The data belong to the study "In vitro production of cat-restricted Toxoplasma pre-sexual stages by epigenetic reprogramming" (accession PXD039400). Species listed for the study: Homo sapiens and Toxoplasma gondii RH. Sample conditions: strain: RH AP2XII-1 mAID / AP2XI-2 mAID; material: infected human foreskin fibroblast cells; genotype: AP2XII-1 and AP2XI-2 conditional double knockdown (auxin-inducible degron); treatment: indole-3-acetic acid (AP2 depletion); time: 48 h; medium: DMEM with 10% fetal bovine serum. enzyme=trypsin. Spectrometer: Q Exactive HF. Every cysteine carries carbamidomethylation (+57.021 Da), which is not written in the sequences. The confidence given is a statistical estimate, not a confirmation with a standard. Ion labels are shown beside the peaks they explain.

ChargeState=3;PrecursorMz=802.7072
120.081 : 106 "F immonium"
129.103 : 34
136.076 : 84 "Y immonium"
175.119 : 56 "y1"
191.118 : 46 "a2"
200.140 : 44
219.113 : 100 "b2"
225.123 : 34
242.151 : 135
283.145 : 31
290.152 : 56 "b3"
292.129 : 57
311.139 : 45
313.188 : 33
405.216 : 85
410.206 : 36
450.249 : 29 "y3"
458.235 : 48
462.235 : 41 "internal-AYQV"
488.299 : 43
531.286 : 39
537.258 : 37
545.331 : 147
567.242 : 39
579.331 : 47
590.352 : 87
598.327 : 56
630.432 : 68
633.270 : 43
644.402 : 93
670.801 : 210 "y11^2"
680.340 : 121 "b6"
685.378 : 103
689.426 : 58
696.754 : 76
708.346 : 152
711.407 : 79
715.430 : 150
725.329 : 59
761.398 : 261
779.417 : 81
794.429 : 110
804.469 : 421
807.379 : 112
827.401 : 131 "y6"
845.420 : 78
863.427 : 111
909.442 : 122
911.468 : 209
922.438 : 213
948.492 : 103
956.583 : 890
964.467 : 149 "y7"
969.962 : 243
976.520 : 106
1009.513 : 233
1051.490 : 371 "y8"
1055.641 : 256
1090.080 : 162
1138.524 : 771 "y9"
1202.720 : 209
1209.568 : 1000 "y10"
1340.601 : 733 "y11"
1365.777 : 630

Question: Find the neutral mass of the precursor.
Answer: The calculation (m/z − 1.00728) × 3 returns 2405.100 Da.

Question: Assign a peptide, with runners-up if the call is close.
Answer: FAAYQVEAWMASSHFTEQFR
Chance of being right: 99%